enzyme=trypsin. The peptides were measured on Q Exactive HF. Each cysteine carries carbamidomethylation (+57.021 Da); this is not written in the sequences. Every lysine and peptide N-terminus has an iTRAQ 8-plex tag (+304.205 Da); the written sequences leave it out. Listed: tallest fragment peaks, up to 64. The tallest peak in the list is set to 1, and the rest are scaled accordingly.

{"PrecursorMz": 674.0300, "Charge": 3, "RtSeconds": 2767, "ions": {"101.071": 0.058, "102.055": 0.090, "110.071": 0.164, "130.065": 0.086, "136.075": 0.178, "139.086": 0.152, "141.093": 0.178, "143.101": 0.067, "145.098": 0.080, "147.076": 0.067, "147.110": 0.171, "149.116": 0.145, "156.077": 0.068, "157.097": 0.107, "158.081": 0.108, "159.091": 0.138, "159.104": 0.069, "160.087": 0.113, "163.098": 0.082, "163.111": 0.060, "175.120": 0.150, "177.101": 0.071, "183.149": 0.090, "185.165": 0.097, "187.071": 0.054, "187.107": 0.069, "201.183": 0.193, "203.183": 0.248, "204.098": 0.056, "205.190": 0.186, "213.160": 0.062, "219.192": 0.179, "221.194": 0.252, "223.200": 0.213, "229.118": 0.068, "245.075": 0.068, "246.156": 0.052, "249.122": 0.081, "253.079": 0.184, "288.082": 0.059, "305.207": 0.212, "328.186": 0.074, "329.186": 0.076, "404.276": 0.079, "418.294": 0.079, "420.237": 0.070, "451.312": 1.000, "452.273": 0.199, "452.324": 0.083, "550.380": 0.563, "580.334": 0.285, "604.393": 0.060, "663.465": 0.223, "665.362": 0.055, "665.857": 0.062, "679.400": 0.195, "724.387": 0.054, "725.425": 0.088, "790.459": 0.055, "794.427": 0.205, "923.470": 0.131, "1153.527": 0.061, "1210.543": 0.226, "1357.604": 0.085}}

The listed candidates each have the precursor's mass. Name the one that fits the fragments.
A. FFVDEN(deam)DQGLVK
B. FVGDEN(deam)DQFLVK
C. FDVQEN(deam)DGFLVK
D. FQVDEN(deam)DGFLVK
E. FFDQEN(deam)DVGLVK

Choose D, FQVDEN(deam)DGFLVK.

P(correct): 95%
Annotated peaks:
451.312 → y1
550.380 → y2
580.334 → b2
1210.543 → b8
663.465 → y3
305.207 → cleaved tag
794.427 → b4
452.273 → b1
679.400 → b3
923.470 → b5
102.055 → imm(E)
1357.604 → b9
1153.527 → b7
288.082 → int(N(deam)DG)
101.071 → imm(Q)